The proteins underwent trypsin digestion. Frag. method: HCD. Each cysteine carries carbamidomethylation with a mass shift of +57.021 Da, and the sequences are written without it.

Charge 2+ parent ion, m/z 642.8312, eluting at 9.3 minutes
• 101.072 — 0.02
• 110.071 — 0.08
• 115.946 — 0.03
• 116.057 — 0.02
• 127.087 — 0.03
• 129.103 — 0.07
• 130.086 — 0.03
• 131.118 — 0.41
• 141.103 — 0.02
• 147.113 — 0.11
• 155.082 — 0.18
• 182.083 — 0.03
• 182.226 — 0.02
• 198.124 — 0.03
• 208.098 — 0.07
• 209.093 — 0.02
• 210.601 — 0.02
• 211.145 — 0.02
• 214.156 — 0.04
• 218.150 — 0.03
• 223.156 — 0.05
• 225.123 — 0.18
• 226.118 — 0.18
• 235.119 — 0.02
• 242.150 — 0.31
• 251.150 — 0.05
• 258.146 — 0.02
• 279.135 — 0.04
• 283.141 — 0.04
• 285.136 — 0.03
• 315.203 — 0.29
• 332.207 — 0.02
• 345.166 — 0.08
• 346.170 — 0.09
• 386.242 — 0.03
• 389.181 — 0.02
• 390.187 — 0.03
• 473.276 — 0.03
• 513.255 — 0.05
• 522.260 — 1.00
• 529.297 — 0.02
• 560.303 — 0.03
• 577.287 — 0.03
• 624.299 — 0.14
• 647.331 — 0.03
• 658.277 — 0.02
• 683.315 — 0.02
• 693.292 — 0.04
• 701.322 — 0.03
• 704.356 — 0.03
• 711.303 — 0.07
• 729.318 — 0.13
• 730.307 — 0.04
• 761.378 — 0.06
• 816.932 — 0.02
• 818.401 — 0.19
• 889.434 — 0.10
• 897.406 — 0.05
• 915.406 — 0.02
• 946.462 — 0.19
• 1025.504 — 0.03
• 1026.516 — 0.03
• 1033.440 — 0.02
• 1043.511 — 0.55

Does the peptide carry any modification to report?
No modifications to list.

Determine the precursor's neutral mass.
1283.648 Da, where the mass equals 2 times (m/z − 1.00728).

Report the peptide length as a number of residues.
Length: 15 residues.

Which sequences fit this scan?
LQPGAGGGSSSAPAK
Chance of being right: 99%

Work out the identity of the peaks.
101.072 [imm(Q)]; 127.087 [internal-PG-CO]; 129.103 [y1-H2O]; 130.086 [y1-NH3]; 147.113 [y1]; 155.082 [internal-PG]; 198.124 [internal-QP-CO]; 214.156 [a2]; 218.150 [y2]; 225.123 [b2-NH3]; 226.118 [internal-QP]; 242.150 [b2]; 283.141 [internal-QPG]; 315.203 [y3]; 386.242 [y4]; 473.276 [y5]; 513.255 [y13-H2O++]; 522.260 [y13++]; 560.303 [y6]; 577.287 [y14-H2O++]; 647.331 [y7]; 704.356 [y8]; 761.378 [y9]; 818.401 [y10]; 889.434 [y11]; 946.462 [y12]; 1025.504 [y13-H2O]; 1026.516 [y13-H2O 13C]; 1043.511 [y13]